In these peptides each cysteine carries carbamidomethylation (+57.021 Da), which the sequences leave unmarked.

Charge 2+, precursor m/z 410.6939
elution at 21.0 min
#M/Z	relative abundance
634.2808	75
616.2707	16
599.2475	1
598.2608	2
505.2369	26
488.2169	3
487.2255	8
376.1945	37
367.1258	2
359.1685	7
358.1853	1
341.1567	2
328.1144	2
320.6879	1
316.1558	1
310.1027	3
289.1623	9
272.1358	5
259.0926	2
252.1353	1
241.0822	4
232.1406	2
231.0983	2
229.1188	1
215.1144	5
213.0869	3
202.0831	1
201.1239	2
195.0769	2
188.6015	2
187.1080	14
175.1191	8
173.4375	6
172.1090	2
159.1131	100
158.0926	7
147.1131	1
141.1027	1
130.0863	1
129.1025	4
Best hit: ESVEGSGR (95%)
Modifications: none | Molecular formula: C31H53N11O15 | Calculated monoisotopic mass: 819.3723 Da | Error: +1.2 ppm | Cleavages seen: 4 of 7 | From protein: Sterile alpha motif domain-containing protein 14 (Samd14, Q8K070) | Residues: 222-229 | Precursor neutral mass: 819.373 Da
Fragment assignments: y1 +R 175.12; y2 +G 232.14; y4 +GS 376.19; y4++ 188.60; y5 +E 505.24; y1-NH3 158.09; y2-NH3 215.11; y4-H2O 358.19; y4-NH3 359.17; y5-H2O 487.23; internal-GSG 202.08

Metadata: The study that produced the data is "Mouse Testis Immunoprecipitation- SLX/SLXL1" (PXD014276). Sample species: Mus musculus. Digestion protease: trypsin. Fragmentation was carried out by HCD.